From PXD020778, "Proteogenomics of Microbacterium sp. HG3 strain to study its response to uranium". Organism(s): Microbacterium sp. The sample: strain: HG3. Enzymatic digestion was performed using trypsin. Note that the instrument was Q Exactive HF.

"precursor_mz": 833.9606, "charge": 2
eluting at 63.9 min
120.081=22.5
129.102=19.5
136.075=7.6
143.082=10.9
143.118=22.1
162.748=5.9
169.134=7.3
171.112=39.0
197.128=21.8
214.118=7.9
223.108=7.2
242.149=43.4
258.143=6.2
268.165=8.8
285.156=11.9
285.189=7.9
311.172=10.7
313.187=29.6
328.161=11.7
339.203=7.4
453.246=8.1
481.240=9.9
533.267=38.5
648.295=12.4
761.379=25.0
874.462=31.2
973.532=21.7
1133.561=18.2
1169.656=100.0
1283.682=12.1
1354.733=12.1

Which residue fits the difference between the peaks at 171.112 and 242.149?
The step is 71.037; alanine (A) has residue mass 71.037 and matches it.

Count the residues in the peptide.
Peptide length = 19 residues.

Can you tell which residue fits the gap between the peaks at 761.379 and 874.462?
Delta = 113.083; match: leucine or isoleucine (L/I) (residue mass 113.084).

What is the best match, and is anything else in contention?
AVAAANPVVLIDGGSGAGK (prob. 0.99)

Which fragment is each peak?
y(1)-H2O 129.102, internal AA 143.082, a(2) 143.118, internal PV-CO 169.134, b(2) 171.112, internal PV 197.128, internal AAA 214.118, b(3) 242.149, y(3)-NH3 258.143, a(4) 285.189, internal NPV 311.172, b(4) 313.187, internal AAAN 328.161, b(6)-NH3 481.240, y(7) 533.267, y(8) 648.295, y(9) 761.379, y(10) 874.462, y(11) 973.532, y(13) 1169.656, y(15) 1354.733

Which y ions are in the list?
y7, y8, y9, y10, y11, y13 and y15.

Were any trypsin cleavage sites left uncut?
No missed sites.

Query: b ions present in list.
b2, b3 and b4.